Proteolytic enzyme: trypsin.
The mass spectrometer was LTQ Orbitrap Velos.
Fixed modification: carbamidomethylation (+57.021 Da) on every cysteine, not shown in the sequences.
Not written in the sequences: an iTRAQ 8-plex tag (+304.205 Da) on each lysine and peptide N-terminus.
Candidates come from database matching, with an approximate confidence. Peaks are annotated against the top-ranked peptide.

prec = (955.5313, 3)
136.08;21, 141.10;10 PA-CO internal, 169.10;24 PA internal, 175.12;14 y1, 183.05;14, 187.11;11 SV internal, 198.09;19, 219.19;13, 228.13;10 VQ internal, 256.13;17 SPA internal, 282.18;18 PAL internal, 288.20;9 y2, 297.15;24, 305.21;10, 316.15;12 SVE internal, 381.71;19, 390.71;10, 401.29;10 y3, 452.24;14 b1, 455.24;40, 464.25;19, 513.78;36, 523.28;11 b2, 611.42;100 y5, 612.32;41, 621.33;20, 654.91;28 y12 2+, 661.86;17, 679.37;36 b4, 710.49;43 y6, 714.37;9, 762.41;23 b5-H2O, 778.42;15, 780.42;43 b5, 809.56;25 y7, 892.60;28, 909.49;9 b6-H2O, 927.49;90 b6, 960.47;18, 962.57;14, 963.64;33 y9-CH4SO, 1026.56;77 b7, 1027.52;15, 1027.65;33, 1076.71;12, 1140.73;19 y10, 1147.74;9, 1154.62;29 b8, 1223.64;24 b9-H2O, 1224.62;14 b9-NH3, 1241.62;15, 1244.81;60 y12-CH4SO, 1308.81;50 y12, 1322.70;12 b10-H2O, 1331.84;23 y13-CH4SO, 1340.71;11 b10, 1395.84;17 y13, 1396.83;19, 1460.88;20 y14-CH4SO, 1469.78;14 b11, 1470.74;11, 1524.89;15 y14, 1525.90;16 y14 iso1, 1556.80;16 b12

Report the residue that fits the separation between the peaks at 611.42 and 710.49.
With a residue mass of 99.07, valine (V) matches the gap of 99.07.

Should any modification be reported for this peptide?
Yep: oxidation on M1 and oxidation on M17.

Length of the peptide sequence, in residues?
24 residues.

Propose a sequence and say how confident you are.
1. M(ox)AGVTFVQSVESPALAM(ox)VVPLLLR (almost certain, 99%)